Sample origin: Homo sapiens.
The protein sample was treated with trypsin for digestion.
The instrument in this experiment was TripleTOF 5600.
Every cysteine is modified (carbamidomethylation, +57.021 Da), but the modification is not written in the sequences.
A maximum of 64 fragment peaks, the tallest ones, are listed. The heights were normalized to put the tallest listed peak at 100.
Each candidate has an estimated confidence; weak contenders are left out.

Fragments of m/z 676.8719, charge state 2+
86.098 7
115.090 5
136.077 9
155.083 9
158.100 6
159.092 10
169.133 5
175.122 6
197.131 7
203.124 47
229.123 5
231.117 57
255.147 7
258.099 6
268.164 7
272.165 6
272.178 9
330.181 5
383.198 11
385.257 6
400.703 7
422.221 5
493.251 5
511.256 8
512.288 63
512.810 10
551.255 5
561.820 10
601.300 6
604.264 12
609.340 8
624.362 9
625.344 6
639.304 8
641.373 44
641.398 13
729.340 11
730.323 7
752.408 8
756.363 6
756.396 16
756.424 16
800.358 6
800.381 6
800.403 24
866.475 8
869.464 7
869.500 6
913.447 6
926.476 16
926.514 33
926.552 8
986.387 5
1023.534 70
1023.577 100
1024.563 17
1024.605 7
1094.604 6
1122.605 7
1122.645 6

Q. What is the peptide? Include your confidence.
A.
1. MVVPGLDGAQIPR (99%)

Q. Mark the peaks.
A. y1 (175.122), y2 (272.178), y3 (385.257), y6 (641.373), y7 (756.396), y8 (869.500), y9 (926.514), y10 (1023.577), y10^2 (512.288), y11 (1122.645), y11^2 (561.820), b2 (231.117), b3 (330.181), y2-17 (255.147), y6-17 (624.362), a2 (203.124), internal-PG (155.083), internal-VP-28 (169.133), internal-VP (197.131), internal-PGLD (383.198), internal-PGLDGA (511.256), immonium L/I (86.098)

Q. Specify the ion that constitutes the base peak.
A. The ion y10 accounts for m/z 1023.577: the last 10 residues (PGLDGAQIPR), charge 1+.